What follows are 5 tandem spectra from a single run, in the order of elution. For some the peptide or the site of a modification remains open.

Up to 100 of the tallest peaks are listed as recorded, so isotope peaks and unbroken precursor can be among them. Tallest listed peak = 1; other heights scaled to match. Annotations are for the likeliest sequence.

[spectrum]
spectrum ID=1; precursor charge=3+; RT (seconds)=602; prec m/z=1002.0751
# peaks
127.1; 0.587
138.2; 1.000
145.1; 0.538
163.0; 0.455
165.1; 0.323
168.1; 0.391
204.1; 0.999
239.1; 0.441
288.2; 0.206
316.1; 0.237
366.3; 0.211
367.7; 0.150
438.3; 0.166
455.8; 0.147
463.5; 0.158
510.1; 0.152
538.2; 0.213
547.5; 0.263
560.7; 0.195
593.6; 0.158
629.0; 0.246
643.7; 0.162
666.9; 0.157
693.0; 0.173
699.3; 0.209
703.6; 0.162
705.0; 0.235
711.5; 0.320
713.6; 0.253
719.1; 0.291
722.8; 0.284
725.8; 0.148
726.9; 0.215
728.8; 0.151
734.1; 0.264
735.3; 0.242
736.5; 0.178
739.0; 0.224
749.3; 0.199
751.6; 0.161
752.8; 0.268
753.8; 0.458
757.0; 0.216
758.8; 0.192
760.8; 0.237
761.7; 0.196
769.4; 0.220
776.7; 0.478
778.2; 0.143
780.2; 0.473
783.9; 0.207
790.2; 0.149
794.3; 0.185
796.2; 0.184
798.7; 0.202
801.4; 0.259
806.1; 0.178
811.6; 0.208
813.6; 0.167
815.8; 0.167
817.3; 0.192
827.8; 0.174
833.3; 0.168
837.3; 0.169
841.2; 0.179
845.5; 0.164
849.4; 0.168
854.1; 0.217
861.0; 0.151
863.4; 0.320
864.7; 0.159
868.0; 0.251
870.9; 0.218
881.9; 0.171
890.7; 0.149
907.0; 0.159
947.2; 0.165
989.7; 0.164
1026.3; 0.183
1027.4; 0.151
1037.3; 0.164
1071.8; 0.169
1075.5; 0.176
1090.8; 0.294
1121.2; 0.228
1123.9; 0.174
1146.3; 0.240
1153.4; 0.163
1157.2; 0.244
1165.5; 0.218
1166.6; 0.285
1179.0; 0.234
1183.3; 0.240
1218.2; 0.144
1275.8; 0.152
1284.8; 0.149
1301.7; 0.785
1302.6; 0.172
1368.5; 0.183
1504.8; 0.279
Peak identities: none
Top candidate: unidentified
Observed mass: 3003.203 Da

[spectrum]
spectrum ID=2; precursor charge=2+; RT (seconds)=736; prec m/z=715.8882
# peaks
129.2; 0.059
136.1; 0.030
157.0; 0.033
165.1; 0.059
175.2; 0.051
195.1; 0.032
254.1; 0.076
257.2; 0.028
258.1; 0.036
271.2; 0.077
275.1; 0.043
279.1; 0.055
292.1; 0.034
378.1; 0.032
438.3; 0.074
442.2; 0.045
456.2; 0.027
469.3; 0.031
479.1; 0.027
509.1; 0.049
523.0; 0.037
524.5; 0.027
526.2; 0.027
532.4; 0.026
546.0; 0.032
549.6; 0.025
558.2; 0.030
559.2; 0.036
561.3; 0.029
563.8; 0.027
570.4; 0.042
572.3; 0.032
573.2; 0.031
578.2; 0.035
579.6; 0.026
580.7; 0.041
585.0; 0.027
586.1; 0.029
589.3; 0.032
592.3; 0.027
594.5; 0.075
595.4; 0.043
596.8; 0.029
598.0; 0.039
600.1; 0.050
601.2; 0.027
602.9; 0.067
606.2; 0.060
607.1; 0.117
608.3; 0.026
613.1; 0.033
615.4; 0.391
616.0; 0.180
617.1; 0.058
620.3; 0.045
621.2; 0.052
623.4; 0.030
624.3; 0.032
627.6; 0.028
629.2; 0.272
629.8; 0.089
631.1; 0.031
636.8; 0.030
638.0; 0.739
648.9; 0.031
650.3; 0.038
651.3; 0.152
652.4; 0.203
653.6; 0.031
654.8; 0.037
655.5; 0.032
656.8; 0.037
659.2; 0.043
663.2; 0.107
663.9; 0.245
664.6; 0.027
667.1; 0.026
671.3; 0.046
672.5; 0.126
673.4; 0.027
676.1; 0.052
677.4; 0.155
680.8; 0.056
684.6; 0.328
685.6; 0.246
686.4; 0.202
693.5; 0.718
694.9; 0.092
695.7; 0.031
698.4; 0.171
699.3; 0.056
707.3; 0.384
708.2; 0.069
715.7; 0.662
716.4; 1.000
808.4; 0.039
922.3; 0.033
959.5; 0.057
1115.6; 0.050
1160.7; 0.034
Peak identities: none
Top candidate: unassigned
Observed mass: 1429.762 Da

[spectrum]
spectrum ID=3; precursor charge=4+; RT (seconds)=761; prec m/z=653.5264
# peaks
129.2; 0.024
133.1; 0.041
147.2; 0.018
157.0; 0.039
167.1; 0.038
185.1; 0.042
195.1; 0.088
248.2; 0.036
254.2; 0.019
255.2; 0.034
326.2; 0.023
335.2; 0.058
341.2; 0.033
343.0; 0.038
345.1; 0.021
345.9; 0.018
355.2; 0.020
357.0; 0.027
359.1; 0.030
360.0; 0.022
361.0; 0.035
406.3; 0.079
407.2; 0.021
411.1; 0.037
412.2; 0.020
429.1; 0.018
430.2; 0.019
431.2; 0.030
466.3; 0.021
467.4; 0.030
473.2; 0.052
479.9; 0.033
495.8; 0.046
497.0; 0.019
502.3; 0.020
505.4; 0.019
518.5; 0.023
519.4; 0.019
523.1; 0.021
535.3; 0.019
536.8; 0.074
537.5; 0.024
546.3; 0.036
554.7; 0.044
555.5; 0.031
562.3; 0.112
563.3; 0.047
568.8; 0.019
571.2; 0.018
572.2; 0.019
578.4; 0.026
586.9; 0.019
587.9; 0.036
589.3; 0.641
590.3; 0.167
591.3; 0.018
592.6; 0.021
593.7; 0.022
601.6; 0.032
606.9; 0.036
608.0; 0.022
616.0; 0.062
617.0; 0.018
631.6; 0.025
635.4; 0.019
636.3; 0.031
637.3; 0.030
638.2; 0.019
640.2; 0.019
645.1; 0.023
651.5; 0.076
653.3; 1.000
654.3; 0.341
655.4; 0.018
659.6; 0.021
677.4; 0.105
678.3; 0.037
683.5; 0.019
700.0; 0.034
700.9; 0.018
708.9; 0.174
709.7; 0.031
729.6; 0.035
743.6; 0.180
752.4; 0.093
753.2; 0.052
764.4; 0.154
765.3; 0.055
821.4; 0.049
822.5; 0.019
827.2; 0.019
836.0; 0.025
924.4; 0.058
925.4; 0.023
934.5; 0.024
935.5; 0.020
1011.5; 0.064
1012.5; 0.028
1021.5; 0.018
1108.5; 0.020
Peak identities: none
Top candidate: unassigned
Observed mass: 2610.076 Da

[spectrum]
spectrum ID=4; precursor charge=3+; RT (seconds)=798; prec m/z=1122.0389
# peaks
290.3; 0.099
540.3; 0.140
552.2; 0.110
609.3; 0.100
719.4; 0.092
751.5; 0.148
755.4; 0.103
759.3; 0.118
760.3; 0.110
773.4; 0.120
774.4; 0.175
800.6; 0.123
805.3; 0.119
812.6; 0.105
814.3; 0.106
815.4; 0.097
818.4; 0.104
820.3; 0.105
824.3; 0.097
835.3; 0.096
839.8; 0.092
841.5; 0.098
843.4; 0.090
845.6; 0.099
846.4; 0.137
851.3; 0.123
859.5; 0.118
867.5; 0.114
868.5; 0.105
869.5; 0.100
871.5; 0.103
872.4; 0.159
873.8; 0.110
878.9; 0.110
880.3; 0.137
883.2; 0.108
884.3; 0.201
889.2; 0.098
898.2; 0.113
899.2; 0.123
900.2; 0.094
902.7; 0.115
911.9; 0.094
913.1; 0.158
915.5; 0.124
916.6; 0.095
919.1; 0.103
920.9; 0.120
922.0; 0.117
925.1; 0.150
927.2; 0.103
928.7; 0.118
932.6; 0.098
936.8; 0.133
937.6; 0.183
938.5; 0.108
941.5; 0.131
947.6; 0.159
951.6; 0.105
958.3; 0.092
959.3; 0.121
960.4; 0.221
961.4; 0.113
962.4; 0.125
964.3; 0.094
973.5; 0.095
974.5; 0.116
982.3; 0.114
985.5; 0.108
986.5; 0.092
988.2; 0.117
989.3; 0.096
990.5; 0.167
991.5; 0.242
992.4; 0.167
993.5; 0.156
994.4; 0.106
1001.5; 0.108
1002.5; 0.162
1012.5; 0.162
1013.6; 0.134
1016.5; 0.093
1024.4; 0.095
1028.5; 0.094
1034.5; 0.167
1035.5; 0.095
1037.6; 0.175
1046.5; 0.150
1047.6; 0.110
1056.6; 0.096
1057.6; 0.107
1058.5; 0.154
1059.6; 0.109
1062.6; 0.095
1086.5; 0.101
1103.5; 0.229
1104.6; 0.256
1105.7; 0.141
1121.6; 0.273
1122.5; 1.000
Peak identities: none
Top candidate: unknown
Observed mass: 3363.095 Da

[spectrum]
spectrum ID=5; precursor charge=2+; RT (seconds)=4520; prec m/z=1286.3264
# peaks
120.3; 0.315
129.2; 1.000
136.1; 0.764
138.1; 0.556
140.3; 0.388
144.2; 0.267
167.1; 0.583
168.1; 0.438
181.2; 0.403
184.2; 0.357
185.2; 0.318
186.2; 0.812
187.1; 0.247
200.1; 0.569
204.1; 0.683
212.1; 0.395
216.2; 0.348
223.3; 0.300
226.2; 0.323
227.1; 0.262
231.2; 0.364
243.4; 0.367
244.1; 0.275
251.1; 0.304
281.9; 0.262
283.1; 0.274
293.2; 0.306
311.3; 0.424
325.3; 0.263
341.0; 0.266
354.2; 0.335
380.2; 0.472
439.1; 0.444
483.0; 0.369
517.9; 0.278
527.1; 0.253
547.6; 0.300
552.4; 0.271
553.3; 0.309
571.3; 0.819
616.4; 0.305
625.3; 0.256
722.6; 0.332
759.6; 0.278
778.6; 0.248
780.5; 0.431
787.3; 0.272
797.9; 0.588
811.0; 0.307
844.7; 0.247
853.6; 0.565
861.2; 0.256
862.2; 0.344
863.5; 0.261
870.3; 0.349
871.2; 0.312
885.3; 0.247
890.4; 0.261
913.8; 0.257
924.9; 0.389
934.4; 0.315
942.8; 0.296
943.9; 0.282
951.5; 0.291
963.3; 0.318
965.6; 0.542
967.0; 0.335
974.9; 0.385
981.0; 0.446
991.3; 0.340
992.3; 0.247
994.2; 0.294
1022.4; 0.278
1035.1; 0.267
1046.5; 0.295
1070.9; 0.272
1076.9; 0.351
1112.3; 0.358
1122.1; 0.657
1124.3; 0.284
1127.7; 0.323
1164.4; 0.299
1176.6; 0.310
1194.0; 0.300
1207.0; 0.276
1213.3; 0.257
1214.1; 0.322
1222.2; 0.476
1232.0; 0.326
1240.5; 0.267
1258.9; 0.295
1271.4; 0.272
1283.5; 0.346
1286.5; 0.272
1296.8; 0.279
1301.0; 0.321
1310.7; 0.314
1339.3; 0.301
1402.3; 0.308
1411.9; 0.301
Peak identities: none
Top candidate: unidentified
Observed mass: 2570.638 Da

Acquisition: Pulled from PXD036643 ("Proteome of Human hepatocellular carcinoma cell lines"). Sample: Homo sapiens. Cleavage enzyme: trypsin. Acquisition: HCD on Q Exactive HF. Fragment masses are of low resolution, good to about 0.5 m/z.